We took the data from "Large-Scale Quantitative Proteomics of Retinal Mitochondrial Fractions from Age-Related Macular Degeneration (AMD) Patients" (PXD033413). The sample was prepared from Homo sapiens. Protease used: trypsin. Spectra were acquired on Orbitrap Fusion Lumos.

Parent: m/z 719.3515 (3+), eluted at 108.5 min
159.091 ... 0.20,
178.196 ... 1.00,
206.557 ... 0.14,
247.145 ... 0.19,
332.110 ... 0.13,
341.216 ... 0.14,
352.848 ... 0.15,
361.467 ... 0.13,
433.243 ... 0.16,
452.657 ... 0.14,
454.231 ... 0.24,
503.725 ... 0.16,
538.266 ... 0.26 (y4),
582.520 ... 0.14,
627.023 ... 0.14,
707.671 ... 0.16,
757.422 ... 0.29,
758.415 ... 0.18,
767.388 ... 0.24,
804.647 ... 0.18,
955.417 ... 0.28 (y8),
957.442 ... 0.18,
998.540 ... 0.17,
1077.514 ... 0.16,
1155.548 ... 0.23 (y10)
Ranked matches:
  LSEDSAATLLSINSDTPYMK (60%)
  something else (40%)
Measured neutral mass: 2155.033 Da